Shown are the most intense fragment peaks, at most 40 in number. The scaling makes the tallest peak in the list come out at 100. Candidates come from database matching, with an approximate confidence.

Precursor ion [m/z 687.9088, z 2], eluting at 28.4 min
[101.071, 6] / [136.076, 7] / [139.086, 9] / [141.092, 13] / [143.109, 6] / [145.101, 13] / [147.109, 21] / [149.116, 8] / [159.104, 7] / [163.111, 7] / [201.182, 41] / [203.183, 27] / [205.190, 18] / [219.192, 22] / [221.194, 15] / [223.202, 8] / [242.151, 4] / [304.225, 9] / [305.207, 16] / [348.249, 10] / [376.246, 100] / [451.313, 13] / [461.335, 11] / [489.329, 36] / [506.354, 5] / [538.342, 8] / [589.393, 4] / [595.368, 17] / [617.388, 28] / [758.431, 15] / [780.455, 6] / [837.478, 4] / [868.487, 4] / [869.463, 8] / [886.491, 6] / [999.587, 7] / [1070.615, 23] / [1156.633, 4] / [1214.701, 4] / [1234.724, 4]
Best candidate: (+304.21)-AIQYGSK(+304.21) [0.99]
Calculated mass: 1373.8128 Da; Share of listed intensity explained: 51%; Cleavages seen: 6 of 6; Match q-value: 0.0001; Source protein: Branched-chain-amino-acid aminotransferase (BCAT2, A0A452DW49); Organism: Capra hircus; Precursor neutral mass: 1373.803 Da
Peaks accounted for:
mz,ion
101.071,immonium Q
136.076,immonium Y
242.151,int(IQ)
348.249,a_1
376.246,b_1
451.313,y_1
461.335,a_2
489.329,b_2
538.342,y_2
589.393,a_3
595.368,y_3
617.388,b_3
758.431,y_4
780.455,b_4
837.478,b_5
868.487,y_5-H2O
869.463,y_5-NH3
886.491,y_5
999.587,y_6

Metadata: Species of origin: Capra hircus. Conditions of this sample: strain: Anhui white goat; material: ovary; itraq mix: prepubertal and pubertal ovaries. The protein sample was treated with trypsin for digestion. Instrument for these spectra: Q Exactive HF.